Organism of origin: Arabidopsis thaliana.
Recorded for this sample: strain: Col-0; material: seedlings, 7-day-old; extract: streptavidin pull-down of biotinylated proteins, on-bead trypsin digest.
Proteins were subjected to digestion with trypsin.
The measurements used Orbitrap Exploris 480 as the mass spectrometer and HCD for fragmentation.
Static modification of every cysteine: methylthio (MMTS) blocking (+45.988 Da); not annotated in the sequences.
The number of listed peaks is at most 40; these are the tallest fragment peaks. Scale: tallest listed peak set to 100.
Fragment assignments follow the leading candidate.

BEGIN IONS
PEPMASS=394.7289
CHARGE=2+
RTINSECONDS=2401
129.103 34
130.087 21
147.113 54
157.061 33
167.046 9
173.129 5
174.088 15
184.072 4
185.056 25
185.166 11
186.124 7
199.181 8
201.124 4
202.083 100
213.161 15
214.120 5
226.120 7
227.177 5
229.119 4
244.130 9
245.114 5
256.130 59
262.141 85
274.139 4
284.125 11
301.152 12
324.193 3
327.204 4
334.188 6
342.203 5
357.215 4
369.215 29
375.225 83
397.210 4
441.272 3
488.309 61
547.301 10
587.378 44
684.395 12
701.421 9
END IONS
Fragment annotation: 202.083 -> b2+ | 262.141 -> y2+ | 375.225 -> y3+ | 488.309 -> y4+ | 147.113 -> y1+ | 587.378 -> y5+ | 129.103 -> y1-H2O+ | 185.056 -> b2-NH3+ | 130.087 -> y1-NH3+ | 174.088 -> a2+ | 213.161 -> internal VL | 301.152 -> b3+ | 684.395 -> y6-NH3+ | 284.125 -> b3-NH3+ | 185.166 -> internal VL-CO | 244.130 -> y2-H2O+ | 701.421 -> y6+ | 199.181 -> internal LL-CO | 186.124 -> internal NV-CO | 342.203 -> internal LLD | 214.120 -> internal NV | 245.114 -> y2-NH3+ | 227.177 -> internal LL | 229.119 -> internal LD | 397.210 -> b4-NH3+ | 327.204 -> internal NVL | 357.215 -> y3-H2O+ | 201.124 -> internal LD-CO | 184.072 -> b2-H2O+ | 441.272 -> internal VLLD
Candidate: SNVLLDK - firm
Elemental formula: C34H61N9O12 | Calculated monoisotopic mass: 787.4440 Da | Precursor mass error: -0.9 ppm | Backbone bonds with an ion: 6 of 6 | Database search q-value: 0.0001 | Residues whose order the peaks leave open: none